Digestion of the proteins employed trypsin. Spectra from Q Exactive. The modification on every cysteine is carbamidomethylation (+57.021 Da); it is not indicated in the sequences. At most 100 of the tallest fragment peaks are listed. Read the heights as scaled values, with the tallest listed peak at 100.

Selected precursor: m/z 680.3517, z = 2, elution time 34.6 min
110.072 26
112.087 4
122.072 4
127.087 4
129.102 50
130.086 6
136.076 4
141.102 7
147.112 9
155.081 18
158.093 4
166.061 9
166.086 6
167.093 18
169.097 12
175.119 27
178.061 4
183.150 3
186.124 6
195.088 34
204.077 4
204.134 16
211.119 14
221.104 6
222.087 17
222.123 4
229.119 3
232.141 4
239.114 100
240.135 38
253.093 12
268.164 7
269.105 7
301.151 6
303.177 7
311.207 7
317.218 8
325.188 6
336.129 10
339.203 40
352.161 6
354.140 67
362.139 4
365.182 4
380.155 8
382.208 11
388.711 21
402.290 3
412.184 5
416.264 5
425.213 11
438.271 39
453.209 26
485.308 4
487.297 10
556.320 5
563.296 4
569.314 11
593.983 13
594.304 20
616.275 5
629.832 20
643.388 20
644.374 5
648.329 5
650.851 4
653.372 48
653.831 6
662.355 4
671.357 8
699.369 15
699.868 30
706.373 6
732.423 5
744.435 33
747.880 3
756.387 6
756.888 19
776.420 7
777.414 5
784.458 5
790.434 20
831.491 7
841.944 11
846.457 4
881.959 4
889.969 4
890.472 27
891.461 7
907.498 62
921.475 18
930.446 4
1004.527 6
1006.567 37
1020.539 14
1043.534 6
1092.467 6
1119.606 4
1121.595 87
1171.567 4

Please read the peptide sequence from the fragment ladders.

Precursor: m/z 680.3517; charge: 2+; neutral mass: 1358.689 Da.

y fragments, read from the C-terminus, starting with one water and one proton (19.018):
y1 175.119: +156.101 = R
y2 232.141: +57.022 = G
y3 303.177: +71.036 = A
y4 416.264: +113.087 = L/I
y5 487.297: +71.033 = A
y 643.388: +156.091 = a gap consistent with R, or G + V
y 744.435: +101.047 = T
y 907.498: +163.063 = Y
y 1006.567: +99.069 = V
y 1121.595: +115.028 = D
From: last y ion; to: whole peptide (MH+); difference: 238.10 = a gap consistent with H + T

b-ion series, N-terminus onward, starting at 1.007 (a proton):
b2 239.114: +238.107 = a gap consistent with H + T
b3 354.140: +115.026 = D
b4 453.209: +99.069 = V
b5 616.275: +163.066 = Y

Result: [238.107 Da]DVYT[156.091 Da]ALAGR, incomplete where a mass is shown. Each L may be isoleucine.

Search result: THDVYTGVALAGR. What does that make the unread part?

TH weighs 238.107, for the gap of 238.107.
GV weighs 156.090, for the gap of 156.091.
The peptide's calculated mass is 1358.694 Da.

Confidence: 0.99
Labelled peaks:
- 239.114: b2+
- 1121.595: y11+
- 354.140: b3+
- 907.498: y9+
- 1006.567: y10+
- 744.435: y8+
- 175.119: y1+
- 890.472: y9-NH3+
- 453.209: b4+
- 110.072: imm H
- 629.832: y12++
- 643.388: y7+
- 211.119: a2+
- 253.093: int. HD
- 425.213: a4+
- 336.129: b3-H2O+
- 487.297: y5+
- 303.177: y3+
- 221.104: b2-H2O+
- 352.161: int. HDV
- 616.275: b5+
- 416.264: y4+
- 136.076: imm Y
- 112.087: imm R-NH3
- 232.141: y2+
- 158.093: y1-NH3+
Probable second peptide in the scan: KGDEVVTSGGILGK, 2+, precursor 680.38. Ions: y1+ 147.112, b2+ 186.124, y2+ 204.134, b3+ 301.151, y3+ 317.218, y8+ 732.423, y9+ 831.491, b10+ 930.446, b11+ 1043.534